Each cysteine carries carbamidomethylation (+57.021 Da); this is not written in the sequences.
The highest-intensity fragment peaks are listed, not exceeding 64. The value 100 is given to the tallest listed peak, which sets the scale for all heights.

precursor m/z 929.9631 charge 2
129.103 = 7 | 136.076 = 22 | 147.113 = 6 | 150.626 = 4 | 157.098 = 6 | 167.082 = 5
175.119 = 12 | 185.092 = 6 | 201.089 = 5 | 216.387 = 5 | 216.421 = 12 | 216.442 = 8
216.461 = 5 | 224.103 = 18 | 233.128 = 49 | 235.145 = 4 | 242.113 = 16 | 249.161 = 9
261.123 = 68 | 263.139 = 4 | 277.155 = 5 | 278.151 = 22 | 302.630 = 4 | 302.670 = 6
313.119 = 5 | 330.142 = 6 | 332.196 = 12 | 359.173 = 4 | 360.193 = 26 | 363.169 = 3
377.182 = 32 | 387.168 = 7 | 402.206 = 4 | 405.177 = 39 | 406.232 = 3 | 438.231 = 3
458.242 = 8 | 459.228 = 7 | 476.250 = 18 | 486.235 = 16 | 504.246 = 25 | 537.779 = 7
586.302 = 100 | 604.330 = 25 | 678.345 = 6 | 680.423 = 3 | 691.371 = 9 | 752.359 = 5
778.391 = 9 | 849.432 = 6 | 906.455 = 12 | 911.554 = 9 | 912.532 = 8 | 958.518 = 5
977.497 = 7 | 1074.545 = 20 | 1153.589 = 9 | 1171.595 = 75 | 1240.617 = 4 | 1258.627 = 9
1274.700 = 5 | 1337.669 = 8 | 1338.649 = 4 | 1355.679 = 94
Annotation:
129.10,y1-H2O
136.08,immonium Y
147.11,y1
157.10,internal SP-CO
167.08,internal SP-H2O
185.09,internal SP
224.10,b3-H2O
233.13,internal PY-CO
235.15,internal YV-CO
242.11,b3
261.12,internal PY
263.14,internal YV
360.19,internal PYV
377.18,a4
387.17,b4-H2O
405.18,b4
406.23,y4
476.25,a5
486.24,b5-H2O
504.25,b5
537.78,y12(2+)
586.30,y13(2+)
604.33,y6
678.35,y15(2+)
778.39,y8
849.43,y9
906.46,y10
977.50,y11
1074.55,y12
1153.59,y13-H2O
1171.60,y13
1240.62,y14-H2O
1258.63,y14
1337.67,y15-H2O
1338.65,y15-NH3
1355.68,y15
First choice: GSPYVPSPPAGASSPTTGTK
How sure: 99%
Runners-up: nothing close
Mods: none; Calculated monoisotopic mass: 1857.9109 Da; Precursor error: +0.4 ppm; Intensity explained: 80%; Backbone bonds with an ion: 13 of 19; Organism: Echinococcus multilocularis; Neutral mass: 1857.912 Da; Residues the ladder does not order: G1-P3, P15-T16, T17-T19

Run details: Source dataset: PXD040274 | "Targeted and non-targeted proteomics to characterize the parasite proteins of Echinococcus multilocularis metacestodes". The origin of the sample is Echinococcus multilocularis. The study characterises the proteome of in vitro grown Echinococcus multilocularis metacestodes, comparing vesicle tissue, vesicle fluid and conditioned culture medium, plus vesicle fluid from infected mice, and uses targeted proteomics to follow uptake of HA-tagged antigen B subunits. Proteolytic enzyme: trypsin. The fragments were produced by HCD.